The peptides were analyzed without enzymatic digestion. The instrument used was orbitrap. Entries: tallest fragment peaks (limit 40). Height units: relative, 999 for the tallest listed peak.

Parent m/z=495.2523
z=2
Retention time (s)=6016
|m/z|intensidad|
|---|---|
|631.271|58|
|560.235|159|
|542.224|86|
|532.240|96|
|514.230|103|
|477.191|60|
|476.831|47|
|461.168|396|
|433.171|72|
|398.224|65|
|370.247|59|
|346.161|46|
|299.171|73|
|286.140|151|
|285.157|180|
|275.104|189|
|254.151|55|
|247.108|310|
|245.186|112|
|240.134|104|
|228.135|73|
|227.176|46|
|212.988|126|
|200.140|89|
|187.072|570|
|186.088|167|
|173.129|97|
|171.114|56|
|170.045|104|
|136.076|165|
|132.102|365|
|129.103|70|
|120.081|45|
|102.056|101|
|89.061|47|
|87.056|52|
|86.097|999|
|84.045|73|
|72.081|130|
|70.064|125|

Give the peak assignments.
y1 +L 132.10
y2 +L 245.19
b2 +[-17.0265]-QY 275.10
b4 +GE 461.17
b5 +V 560.24
b6 +A 631.27
y2-18 227.18
b5-18 542.22
a1 84.05
a2 247.11
a4 433.17
a5 532.24
internal VA 171.11
internal AN 186.09
internal GE 187.07
internal NL-28 200.14
internal NL 228.14
internal VAN 285.16
internal GEV 286.14
internal ANL 299.17
V immonium 72.08
L/I immonium 86.10
N immonium 87.06
E immonium 102.06
Y immonium 136.08

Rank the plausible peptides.
  [-17.0265]-QYGEVANLL (confident)

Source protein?
Vacuolar protein sorting-associated protein 53 homolog (VPS53, Q5VIR6), residues 170 to 178.

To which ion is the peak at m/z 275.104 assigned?
The peak at m/z 275.104 comes from b2, that is, the first 2 residues (QY), charge 1+.

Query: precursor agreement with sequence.
The calculated m/z is 495.2506, so the error is +3.5 ppm.